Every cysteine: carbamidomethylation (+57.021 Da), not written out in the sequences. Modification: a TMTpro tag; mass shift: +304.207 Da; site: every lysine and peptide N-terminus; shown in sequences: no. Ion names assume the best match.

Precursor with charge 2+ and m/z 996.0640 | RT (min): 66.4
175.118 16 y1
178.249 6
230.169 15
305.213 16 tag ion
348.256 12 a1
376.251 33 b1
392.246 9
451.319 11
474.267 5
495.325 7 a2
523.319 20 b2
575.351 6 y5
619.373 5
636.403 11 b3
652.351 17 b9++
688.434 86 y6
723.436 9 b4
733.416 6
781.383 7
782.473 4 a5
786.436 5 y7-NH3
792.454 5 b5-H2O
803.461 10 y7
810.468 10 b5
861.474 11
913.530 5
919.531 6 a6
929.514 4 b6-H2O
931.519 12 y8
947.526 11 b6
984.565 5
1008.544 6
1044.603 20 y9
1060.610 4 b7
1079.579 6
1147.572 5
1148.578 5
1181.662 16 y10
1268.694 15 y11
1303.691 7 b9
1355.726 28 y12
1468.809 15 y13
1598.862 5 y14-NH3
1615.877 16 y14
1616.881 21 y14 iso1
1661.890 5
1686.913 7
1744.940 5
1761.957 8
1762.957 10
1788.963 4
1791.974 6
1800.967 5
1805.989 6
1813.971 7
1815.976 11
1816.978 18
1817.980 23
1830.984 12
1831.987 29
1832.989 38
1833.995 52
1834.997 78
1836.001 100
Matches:
1) AFLSSHLQDLSTIVR, 0.99
Modifications: only the fixed ones
Formula: C83[13C]7H148N22[15N]2O26
Calculated mass: 1990.1172 Da
Cleavages seen: 11 of 14
Protein match: Collagen alpha-1(XV) chain (COL15A1, P39059)
Species: Homo sapiens
Precursor neutral mass: 1990.113 Da
Residues whose order the peaks leave open: S11-V14

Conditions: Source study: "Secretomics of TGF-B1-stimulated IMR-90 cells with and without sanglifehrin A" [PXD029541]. The biological source of the sample is Homo sapiens. The sample: strain: IMR-90; material: lung fibroblast culture supernatant (secretome); method: TMT multiplexed, Orbitrap Fusion Lumos; extract: tryptic peptides. For digestion, trypsin was used.